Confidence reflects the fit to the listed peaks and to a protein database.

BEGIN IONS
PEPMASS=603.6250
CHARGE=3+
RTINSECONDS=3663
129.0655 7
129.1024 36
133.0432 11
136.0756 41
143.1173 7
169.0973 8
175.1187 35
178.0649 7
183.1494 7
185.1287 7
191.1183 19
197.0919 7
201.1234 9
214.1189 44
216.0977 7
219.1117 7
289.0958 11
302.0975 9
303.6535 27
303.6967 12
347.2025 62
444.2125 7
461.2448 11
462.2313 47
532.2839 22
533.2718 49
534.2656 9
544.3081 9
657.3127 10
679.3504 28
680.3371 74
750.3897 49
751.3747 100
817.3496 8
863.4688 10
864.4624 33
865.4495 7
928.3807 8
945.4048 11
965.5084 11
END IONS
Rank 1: VNVNTEC[Carbamidomethyl]QIAFAN[Deamidated]ATR (98%)
Modified residues: carbamidomethylation on C7 and deamidation on N13 | Calculated mass: 1807.8523 Da | Precursor mass error: +0.5 ppm | Cleavages seen: 10 of 15 | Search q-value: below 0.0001 | Protein match: Fructose-bisphosphate aldolase (fba, Q9ZES7) | Order not fixed by the main ion series: V1-N2, V3-E6, A14-T15
Marked peaks:
ion	m/z
y1	175.1187
y3	347.2025
y4	462.2313
y5	533.2718
y6	680.3371
y7	751.3747
y8	864.4624
b2	214.1189
b6	657.3127
b7	817.3496
b8	945.4048
y4-H2O	444.2125
b2-NH3	197.0919
b8-NH3	928.3807
internal-IA	185.1287
internal-AF-CO	191.1183
internal-NT	216.0977
internal-AF	219.1117
internal-C[Carbamidomethyl]Q	289.0958
C(cam) immonium	133.0432

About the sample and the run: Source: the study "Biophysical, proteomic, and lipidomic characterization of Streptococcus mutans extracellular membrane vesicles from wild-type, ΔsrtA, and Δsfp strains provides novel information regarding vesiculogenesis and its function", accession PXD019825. Sampled organism(s): Streptococcus mutans serotype C. The sample: material: cytoplasmic membrane; medium: Terleckyj defined medium; genotype: wild type. Digestion protease: trypsin. The instrument used was Q Exactive HF.